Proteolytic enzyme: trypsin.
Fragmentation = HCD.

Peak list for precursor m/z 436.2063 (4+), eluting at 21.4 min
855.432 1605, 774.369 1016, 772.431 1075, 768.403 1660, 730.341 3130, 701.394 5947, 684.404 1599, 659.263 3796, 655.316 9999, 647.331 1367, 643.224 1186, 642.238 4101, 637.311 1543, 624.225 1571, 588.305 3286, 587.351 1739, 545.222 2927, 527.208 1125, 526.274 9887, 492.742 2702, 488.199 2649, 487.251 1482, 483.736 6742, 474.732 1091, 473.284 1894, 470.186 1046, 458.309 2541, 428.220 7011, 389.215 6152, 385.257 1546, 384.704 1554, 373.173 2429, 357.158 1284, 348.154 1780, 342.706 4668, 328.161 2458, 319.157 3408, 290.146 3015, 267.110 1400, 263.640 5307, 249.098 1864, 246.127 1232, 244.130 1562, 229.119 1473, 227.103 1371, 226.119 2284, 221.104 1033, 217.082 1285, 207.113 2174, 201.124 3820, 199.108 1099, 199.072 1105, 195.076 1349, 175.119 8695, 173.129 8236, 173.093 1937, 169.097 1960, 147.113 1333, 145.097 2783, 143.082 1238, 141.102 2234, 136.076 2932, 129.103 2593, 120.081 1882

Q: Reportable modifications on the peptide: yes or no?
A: No, there is none to report.

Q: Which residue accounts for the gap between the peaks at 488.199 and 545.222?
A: The residue matching the gap of 57.023 is glycine (G), residue mass 57.021.

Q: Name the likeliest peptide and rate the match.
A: KDEDGNVESIEHVDR [99%]

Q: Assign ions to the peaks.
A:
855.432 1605 y(7), 774.369 1016 none, 772.431 1075 none, 768.403 1660 y(6), 730.341 3130 none, 701.394 5947 none, 684.404 1599 none, 659.263 3796 b(6), 655.316 9999 y(5), 647.331 1367 none, 643.224 1186 none, 642.238 4101 b(6)-NH3, 637.311 1543 y(5)-H2O, 624.225 1571 none, 588.305 3286 none, 587.351 1739 none, 545.222 2927 b(5), 527.208 1125 b(5)-H2O, 526.274 9887 y(4), 492.742 2702 y(8)^2, 488.199 2649 b(4), 487.251 1482 none, 483.736 6742 y(8)-H2O^2, 474.732 1091 none, 473.284 1894 none, 470.186 1046 b(4)-H2O, 458.309 2541 none, 428.220 7011 y(7)^2, 389.215 6152 y(3), 385.257 1546 none, 384.704 1554 y(6)^2, 373.173 2429 b(3), 357.158 1284 none, 348.154 1780 none, 342.706 4668 none, 328.161 2458 y(5)^2, 319.157 3408 y(5)-H2O^2, 290.146 3015 y(2), 267.110 1400 internal EH, 263.640 5307 y(4)^2, 249.098 1864 internal EH-H2O, 246.127 1232 none, 244.130 1562 b(2), 229.119 1473 internal VE, 227.103 1371 b(2)-NH3, 226.119 2284 b(2)-H2O, 221.104 1033 none, 217.082 1285 internal ES, 207.113 2174 none, 201.124 3820 internal SI, 199.108 1099 none, 199.072 1105 internal ES-H2O, 195.076 1349 none, 175.119 8695 y(1), 173.129 8236 internal SI-CO, 173.093 1937 none, 169.097 1960 none, 147.113 1333 none, 145.097 2783 none, 143.082 1238 none, 141.102 2234 none, 136.076 2932 none, 129.103 2593 none, 120.081 1882 none

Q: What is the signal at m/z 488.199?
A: Peak at m/z 488.199, assigned b(4): the first 4 residues (KDED), charge 1+.

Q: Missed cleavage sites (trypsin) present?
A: Missed sites: 1, after K1.

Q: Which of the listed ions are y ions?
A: y1, y2, y3, y4, y5, y6, y7 and y8.